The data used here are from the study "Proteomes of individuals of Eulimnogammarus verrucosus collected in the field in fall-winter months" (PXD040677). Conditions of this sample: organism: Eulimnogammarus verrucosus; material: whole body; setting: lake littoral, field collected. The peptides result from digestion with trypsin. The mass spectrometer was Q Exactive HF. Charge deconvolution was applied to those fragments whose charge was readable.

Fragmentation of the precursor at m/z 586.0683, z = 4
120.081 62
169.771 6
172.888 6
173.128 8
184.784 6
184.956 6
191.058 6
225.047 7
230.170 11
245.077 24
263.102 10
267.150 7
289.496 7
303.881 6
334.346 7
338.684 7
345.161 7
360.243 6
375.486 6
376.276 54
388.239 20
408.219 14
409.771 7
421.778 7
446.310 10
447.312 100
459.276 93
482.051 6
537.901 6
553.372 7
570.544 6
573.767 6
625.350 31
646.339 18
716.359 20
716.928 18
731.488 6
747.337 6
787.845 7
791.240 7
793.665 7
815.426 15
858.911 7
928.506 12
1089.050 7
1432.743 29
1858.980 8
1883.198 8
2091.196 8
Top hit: (+229.16)-SAAPC(+57.02)VLFFDELDSIAK(+229.16)
ID confidence: 90%
Mods: a TMT 6/10/11-plex tag on the N-terminus, carbamidomethylation on C5 and a TMT 6/10/11-plex tag on K17; Cleavages seen: 7 of 16; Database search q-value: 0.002; Observed mass: 2340.244 Da; Order taken from the database: S1-A2, P4-C5, F8-I15
Labelled peaks: 120.081: F immonium, 230.170: tag ion, 245.077: internal DE, 263.102: internal FD, 360.243: a2, 376.276: y1, 388.239: b2, 447.312: y2, 459.276: b3, 716.359: b5, 815.426: b6, 928.506: b7